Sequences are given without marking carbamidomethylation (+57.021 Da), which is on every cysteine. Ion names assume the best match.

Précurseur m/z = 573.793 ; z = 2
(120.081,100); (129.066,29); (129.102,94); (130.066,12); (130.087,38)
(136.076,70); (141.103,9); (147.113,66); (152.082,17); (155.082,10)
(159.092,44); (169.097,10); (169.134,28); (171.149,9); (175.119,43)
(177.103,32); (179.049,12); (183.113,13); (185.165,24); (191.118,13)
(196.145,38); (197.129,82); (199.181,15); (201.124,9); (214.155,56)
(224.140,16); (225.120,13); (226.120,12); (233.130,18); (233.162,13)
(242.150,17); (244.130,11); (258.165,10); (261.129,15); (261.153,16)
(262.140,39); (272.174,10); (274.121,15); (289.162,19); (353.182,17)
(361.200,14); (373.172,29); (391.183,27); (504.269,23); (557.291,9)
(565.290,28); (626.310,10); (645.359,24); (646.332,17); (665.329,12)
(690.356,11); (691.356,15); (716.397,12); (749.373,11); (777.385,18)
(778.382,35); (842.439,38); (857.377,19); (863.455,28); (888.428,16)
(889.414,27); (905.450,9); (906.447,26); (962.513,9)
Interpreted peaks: 147.113 [y1+ +K] | 262.140 [y2+ +N(deam)] | 391.183 [y3+ +E] | 504.269 [y4+ +I] | 690.356 [y5+ +W] | 777.385 [y6+ +S] | 905.450 [y7+ +Q] | 242.150 [b2+ +QI] | 129.102 [y1-H2O+] | 130.087 [y1-NH3+] | 244.130 [y2-H2O+] | 373.172 [y3-H2O+] | 224.140 [b2-H2O+] | 225.120 [b2-NH3+] | 353.182 [b3-NH3+] | 214.155 [a2+] | 565.290 [prec-NH3++] | 159.092 [W immonium]
Matches:
1. QIQSWIEN(deam)K [high]
Share of listed intensity explained: 35%; Bonds covered: 7 of 8; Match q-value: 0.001; Measured neutral mass: 1145.571 Da

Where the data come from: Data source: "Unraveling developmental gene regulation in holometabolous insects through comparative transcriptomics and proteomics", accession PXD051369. In terms of species, the sample is from Bombyx mori. Recorded for this sample: material: whole animal; time: egg, freshly laid (white); stage: egg. Protein cleavage by trypsin. Tandem mass spectra were obtained on Orbitrap Exploris 480 by means of HCD fragmentation.